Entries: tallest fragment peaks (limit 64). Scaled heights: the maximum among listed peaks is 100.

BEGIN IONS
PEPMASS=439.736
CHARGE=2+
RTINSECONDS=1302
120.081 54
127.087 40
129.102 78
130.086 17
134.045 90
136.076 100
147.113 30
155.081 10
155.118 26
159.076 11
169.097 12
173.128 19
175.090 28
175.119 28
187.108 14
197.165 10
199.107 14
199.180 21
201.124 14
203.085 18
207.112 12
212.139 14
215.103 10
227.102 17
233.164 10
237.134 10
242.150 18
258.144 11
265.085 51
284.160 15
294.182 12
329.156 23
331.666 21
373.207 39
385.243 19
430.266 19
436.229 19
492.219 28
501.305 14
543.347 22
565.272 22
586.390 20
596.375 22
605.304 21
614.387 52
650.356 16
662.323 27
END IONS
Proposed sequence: KTTVLAMD (prob. 95%)
Modifications: none; Elemental formula: C37H67N9O13S; Monoisotopic mass: 877.4579 Da; Neutral mass: 877.457 Da; Termini: one end was not made by the enzyme; Residues the ladder does not order: K1-V4
Fragment assignments: y(1) 134.05; y(2) 265.09; b(4) 430.27; b(5) 543.35; b(6) 614.39; b(2)-H2O 212.14; b(6)-H2O 596.38; a(6) 586.39; internal-TVLA 385.24

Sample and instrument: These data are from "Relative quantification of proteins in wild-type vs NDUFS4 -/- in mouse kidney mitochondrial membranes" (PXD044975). Sample organism: Mus musculus. Conditions of this sample: material: kidney mitochondrial membranes; genotype: Ndufs4 knockout (-/-); health: Leigh syndrome model; time: age 4-5 weeks. Peptides were generated by digestion with trypsin. Instrument: Q Exactive HF, HCD.